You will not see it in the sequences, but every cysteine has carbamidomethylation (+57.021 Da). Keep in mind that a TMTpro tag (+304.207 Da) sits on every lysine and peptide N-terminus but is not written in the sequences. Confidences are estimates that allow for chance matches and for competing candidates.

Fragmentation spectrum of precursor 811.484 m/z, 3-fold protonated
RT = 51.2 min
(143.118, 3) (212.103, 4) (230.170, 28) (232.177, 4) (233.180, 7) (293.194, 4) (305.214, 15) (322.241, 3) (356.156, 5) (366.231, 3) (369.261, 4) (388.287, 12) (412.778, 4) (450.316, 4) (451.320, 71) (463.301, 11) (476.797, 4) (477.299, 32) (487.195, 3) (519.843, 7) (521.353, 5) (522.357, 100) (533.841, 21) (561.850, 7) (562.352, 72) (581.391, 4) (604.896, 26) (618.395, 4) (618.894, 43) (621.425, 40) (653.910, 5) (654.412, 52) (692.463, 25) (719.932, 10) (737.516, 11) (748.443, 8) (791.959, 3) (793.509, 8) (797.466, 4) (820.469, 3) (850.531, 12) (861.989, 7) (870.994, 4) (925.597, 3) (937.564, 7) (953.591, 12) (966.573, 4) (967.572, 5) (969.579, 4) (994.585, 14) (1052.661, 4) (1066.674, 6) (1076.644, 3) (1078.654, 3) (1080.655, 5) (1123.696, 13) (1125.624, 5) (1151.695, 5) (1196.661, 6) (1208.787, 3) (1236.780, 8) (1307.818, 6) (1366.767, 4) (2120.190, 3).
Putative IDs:
1. KSEIGIAMGSGTAVAK: confident
Modifications: only the fixed ones | Formula: C88[13C]21H189N21[15N]6O31S | Theoretical neutral mass: 2431.4290 Da | Explained intensity: 77% | Backbone bonds with an ion: 15 of 15 | Neutral mass: 2431.430 Da | Order not fixed by the main ion series: none
Assigned peaks: 305.214 intact tag, 369.261 b(1)(2+), 412.778 b(2)(2+), 451.320 y(1), 477.299 b(3)(2+), 522.357 y(2), 533.841 b(4)(2+), 562.352 b(5)(2+), 618.894 b(6)(2+), 621.425 y(3), 654.412 b(7)(2+), 692.463 y(4), 719.932 b(8)(2+), 737.516 b(1), 748.443 b(9)(2+), 791.959 b(10)(2+), 793.509 y(5), 820.469 b(11)(2+), 850.531 y(6), 861.989 b(12)-H2O(2+), 870.994 b(12)(2+), 925.597 a(3), 937.564 y(7), 953.591 b(3), 994.585 y(8), 1066.674 b(4), 1123.696 b(5), 1125.624 y(9), 1196.661 y(10), 1208.787 a(6), 1236.780 b(6), 1307.818 b(7), 1366.767 y(12)

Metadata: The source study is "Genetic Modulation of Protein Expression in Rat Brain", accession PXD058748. Sample source (organism): Rattus norvegicus. Experimental condition: material: whole brain. The digest was prepared with trypsin. Instrument: Orbitrap Fusion (fragmentation by HCD).